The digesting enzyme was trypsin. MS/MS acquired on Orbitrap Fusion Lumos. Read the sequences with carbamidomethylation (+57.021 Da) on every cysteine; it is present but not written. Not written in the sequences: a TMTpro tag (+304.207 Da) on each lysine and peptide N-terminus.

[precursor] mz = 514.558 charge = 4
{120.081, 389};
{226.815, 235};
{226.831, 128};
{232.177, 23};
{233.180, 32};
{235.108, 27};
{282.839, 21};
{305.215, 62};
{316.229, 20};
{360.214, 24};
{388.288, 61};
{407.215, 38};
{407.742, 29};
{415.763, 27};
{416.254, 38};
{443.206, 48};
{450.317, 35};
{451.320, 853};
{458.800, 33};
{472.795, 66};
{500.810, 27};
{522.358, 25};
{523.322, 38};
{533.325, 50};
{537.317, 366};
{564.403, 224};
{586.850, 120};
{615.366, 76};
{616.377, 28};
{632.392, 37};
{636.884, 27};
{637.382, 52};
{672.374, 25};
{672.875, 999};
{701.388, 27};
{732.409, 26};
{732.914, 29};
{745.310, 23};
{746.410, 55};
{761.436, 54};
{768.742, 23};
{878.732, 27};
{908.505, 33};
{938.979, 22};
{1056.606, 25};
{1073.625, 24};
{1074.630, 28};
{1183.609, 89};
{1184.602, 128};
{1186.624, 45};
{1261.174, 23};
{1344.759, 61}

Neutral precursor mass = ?
From (m/z − 1.00728) × 4 we get 2054.203 Da.

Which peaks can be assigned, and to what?
y1 +K (451.320); y2 +L (564.403); b4²⁺ (416.254); b5²⁺ +L (472.795); b6 +E (1073.625); b6²⁺ (537.317); b7²⁺ +V (586.850); b8²⁺ +G (615.366); b9²⁺ +D (672.875); b10²⁺ +F (746.410); b3-NH3 (701.388); b4-NH3²⁺ (407.742); b6-NH3 (1056.606); imm(F) (120.081); tag ion (305.215); b6 isotope (1074.630)

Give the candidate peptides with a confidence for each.
  REQLLEVGDFLK (firm)

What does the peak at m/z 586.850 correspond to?
The m/z 586.850 peak is b7²⁺, meaning the first 7 residues (REQLLEV), charge 2+.